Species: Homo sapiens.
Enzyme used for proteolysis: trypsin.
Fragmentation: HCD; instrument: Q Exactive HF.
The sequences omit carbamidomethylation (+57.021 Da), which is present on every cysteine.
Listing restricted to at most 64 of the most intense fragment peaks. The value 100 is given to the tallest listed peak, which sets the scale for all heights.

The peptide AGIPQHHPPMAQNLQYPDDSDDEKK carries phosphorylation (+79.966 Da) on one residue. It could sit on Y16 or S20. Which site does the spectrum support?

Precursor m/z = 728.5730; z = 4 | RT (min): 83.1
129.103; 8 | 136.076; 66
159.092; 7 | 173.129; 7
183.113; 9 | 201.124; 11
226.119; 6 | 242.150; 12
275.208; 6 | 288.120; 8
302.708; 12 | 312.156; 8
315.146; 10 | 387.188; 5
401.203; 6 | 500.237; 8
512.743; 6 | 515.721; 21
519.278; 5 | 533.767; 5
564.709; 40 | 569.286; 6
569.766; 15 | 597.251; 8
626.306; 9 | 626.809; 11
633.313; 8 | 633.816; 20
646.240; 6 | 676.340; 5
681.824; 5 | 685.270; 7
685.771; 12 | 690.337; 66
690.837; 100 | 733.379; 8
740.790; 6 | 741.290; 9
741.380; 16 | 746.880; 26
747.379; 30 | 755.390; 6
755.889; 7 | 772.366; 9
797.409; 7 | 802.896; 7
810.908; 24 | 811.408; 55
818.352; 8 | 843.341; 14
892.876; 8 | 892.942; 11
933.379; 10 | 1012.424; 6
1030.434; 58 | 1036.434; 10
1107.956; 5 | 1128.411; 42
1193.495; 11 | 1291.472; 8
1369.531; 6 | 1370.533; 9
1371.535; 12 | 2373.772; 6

Site = S20; peptide = AGIPQHHPPMAQNLQYPDDS[+79.9663]DDEKK. y9^2+ at 564.709 and y9 at 1128.411 can be explained by S20 but not by Y16.

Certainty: 99%
Labelled peaks: [(690.837, "b13^2+ 13C"), (136.076, "Y immonium"), (690.337, "b13^2+"), (1030.434, "y9-98"), (1128.411, "y9"), (564.709, "y9^2+"), (747.379, "b14^2+ 13C"), (746.880, "b14^2+"), (810.908, "b15^2+"), (515.721, "y9-98^2+"), (741.380, "b7"), (242.150, "b3"), (1193.495, "y10-98"), (933.379, "y8-98"), (597.251, "y10-98^2+"), (818.352, "y7-98"), (500.237, "int PQHH"), (129.103, "y1-18"), (633.313, "b12^2+"), (1291.472, "y10"), (646.240, "y10^2+"), (569.286, "b11^2+"), (275.208, "y2"), (226.119, "int PQ"), (681.824, "b13-17^2+"), (519.278, "y4"), (533.767, "b10^2+")]